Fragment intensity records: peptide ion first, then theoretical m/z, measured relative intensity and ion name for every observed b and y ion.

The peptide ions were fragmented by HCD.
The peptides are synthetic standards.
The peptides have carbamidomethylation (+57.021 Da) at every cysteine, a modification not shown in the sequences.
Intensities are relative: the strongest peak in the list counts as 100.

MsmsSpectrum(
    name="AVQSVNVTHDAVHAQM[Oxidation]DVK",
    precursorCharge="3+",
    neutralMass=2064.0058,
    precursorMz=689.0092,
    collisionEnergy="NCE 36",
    masses=np.array([147.113,171.113,246.181,299.171,361.208,386.203,422.703,508.244,633.798,636.302,684.322,707.339,790.878,844.398,883.928,943.467,1014.504,1129.531,1266.590,1367.637]),
    heights=np.array([49,84,100,50,15,17,14,12,23,23,25,46,23,48,14,19,14,22,13,11]),
    ann=["y1","b2","y2","b3","y3","b4","y7++","y4","y11++","y5","y12++","y6","y14++","y7","y16++","y8","y9","y10","y11","y12"]
)

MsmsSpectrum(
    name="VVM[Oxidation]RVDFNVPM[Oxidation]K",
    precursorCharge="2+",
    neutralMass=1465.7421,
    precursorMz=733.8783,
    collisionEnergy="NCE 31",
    masses=np.array([147.113,294.148,391.201,489.247,490.269,604.312,716.376,751.381,863.444,977.487,1076.556]),
    heights=np.array([19,9,100,4,3,2,17,2,4,23,71]),
    ann=["y1","y2","y3","b8++","y4","y5","b6","y6","b7","b8","b9"]
)

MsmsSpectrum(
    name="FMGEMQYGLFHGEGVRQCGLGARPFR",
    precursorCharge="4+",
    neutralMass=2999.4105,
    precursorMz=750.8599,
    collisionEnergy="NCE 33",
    masses=np.array([175.119,279.116,336.138,465.180,491.933,553.955,599.641,648.664,686.359,705.366,759.720,802.406,809.366,830.428,846.086,908.108,972.492,1057.545]),
    heights=np.array([33,24,15,14,18,23,16,31,23,92,100,52,12,14,53,77,23,22]),
    ann=["y1","b2","b3","b4","y13+++","y15+++","y16+++","y17+++","y18+++","y19+++","y20+++","y21+++","b22+++","y15++","y22+++","y24+++","y17++","y19++"]
)

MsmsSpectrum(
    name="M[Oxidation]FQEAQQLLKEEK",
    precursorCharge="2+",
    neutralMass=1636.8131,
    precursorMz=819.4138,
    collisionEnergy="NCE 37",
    masses=np.array([147.113,276.155,295.111,405.198,423.170,533.293,646.377,759.461,1086.615,1215.658,1343.717]),
    heights=np.array([43,34,47,38,46,100,60,28,40,41,16]),
    ann=["y1","y2","b2","y3","b3","y4","y5","y6","y9","y10","y11"]
)

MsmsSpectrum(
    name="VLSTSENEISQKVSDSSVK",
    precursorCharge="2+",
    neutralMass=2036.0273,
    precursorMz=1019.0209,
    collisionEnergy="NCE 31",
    masses=np.array([147.113,213.160,246.181,300.192,333.213,420.245,535.272,622.304,721.373,775.389,818.905,849.468,860.400,869.429,912.945,969.487,973.484,1064.558,1177.642,1188.574,1306.685,1415.738,1420.728,1549.770,1636.802,1824.882]),
    heights=np.array([25,46,12,15,14,54,20,69,45,8,20,33,28,36,60,10,14,100,42,10,22,17,28,15,16,17]),
    ann=["y1","b2","y2","b3","y3","y4","y5","y6","y7","y14++","y15++","y8","b8","y16++","y17++","y18++","b9","y10","y11","b11","y12","b13","y13","y14","y15","y17"]
)

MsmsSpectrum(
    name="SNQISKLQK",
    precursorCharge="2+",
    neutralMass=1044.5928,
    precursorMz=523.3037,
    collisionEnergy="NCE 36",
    masses=np.array([147.113,202.082,275.171,330.141,388.255,443.225,516.350,603.382,716.466,844.525]),
    heights=np.array([88,58,23,39,41,7,14,100,60,20]),
    ann=["y1","b2","y2","b3","y3","b4","y4","y5","y6","y7"]
)

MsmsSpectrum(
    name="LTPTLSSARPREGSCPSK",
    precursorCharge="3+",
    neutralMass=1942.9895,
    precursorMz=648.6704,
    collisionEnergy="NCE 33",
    masses=np.array([147.113,215.139,331.198,709.844,766.386,816.910,865.436,899.449,915.960]),
    heights=np.array([7,7,3,8,16,20,100,6,7]),
    ann=["y1","b2","y3","y13++","y14++","y15++","y16++","b17++","y17++"]
)

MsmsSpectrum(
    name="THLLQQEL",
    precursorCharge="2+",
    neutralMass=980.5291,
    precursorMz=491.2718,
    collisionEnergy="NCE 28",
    masses=np.array([132.102,233.145,239.114,261.145,297.174,352.198,361.203,389.203,425.725,465.282,517.262,593.341,721.399,850.442]),
    heights=np.array([64,2,42,12,38,80,23,7,18,88,2,100,90,62]),
    ann=["y1","b4++","b2","y2","b5++","b3","b6++","y3","b7++","b4","y4","b5","b6","b7"]
)

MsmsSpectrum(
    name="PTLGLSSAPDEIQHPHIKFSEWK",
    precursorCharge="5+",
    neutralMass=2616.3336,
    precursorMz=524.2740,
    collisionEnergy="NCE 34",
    masses=np.array([147.113,199.108,333.192,348.671,369.213,391.213,412.719,462.235,469.261,482.297,517.281,537.790,549.267,560.295,569.329,586.317,598.637,598.644,630.988,654.846,656.361,696.335,718.875,719.376,775.417,824.417,824.430,839.939,897.452,897.463,937.514,945.979,1074.573,1171.626,1308.685]),
    heights=np.array([29,16,60,2,73,5,2,6,7,29,5,12,14,5,8,42,13,13,100,13,10,18,8,8,13,16,16,16,32,32,9,10,4,20,3]),
    ann=["y1","b2","y2","y5++","b4","y9+++","y6++","y3","y7++","b5","y12+++","y8++","y4","y13+++","b6","y9++","y14+++","b17+++","y15+++","y10++","b7","y5","y11++","b20+++","y12++","b22+++","y6","y13++","y14++","b17++","y7","y15++","y8","y9","y10"]
)